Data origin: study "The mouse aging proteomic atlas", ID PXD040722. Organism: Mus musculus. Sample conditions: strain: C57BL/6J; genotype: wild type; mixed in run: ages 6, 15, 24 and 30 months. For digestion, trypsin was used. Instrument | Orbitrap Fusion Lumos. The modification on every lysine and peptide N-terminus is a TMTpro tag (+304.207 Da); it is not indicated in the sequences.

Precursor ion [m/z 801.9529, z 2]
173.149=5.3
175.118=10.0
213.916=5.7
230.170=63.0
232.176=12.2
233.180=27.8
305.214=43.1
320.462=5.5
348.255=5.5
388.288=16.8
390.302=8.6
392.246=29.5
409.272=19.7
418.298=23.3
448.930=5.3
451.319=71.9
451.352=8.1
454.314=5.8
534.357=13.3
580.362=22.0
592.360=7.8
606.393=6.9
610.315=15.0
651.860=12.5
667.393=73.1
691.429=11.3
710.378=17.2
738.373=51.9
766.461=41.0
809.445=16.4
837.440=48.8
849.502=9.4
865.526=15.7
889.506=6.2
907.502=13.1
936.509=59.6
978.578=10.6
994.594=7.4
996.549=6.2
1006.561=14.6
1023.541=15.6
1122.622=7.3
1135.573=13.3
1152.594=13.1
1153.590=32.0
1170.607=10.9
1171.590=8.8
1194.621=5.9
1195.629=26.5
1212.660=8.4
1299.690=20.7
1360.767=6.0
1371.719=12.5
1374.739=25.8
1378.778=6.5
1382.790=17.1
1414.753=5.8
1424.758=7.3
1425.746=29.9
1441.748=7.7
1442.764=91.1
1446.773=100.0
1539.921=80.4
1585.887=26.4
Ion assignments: 451.319 y1 +K, 580.362 y2 +E, 667.393 y3 +S, 766.461 y4 +V, 865.526 y5 +V, 392.246 b1 +S, 610.315 b2 +W(diox), 738.373 b3 +Q, 837.440 b4 +V, 936.509 b5 +V, 1023.541 b6 +S, 1194.621 y7-NH3, 710.378 a3, 809.445 a4, 305.214 cleaved tag
Candidates: {"SW(diox)QVVSEK": 0.90}
Modifications: dioxidation on W2
Share of listed intensity explained: 37%
Bond coverage: 7 of 7
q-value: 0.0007
From protein: Titin (Ttn, A2ASS6)
Residues: 30283-30290
Organism: Mus musculus